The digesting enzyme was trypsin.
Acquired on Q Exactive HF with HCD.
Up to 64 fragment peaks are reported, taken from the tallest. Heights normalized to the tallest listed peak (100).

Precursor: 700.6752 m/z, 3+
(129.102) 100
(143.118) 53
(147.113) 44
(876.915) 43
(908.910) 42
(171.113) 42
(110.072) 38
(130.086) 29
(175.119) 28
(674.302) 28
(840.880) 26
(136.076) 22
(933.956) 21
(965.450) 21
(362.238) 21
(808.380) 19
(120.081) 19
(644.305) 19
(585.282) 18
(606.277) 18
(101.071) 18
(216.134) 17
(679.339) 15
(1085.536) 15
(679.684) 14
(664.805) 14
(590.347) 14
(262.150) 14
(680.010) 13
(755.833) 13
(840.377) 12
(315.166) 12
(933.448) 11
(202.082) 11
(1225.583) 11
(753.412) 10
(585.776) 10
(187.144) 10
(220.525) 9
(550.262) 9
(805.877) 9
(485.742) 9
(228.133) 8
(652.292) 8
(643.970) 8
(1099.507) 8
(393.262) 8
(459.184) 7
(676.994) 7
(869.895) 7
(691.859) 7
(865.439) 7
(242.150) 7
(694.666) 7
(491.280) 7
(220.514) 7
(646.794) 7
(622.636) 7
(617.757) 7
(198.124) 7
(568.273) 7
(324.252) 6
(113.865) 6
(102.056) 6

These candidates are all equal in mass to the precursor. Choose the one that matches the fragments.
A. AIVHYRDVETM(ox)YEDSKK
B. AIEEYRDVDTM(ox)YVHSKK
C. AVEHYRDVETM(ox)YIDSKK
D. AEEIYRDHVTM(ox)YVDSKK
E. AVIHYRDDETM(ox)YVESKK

E; AVIHYRDDETM(ox)YVESKK. The number of matched b and y ions is 5 for A, 4 for B, 12 for C, 4 for D and 15 for E.

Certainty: confident, 99%
Ion assignments: E immonium (102.056), H immonium (110.072), y1-H2O (129.102), y1-NH3 (130.086), Y immonium (136.076), a2 (143.118), y1 (147.113), b2 (171.113), internal-SK-H2O (198.124), internal-SK (216.134), y3 (362.238), b8++ (485.742), y4 (491.280), b9++ (550.262), y5 (590.347), y14+++ (606.277), y15+++ (643.970), b11++ (674.302), y16+++ (676.994), precursor-CH4SO+++ (679.339), precursor-H2O+++ (694.666), y6 (753.412), b12++ (755.833), y13-CH4SO++ (808.380), y13++ (840.377), b14++ (869.895), y14-CH4SO++ (876.915), y14++ (908.910), y15-CH4SO++ (933.448), y15-CH4SO++ M+1 (933.956), y15++ (965.450), b9 (1099.507)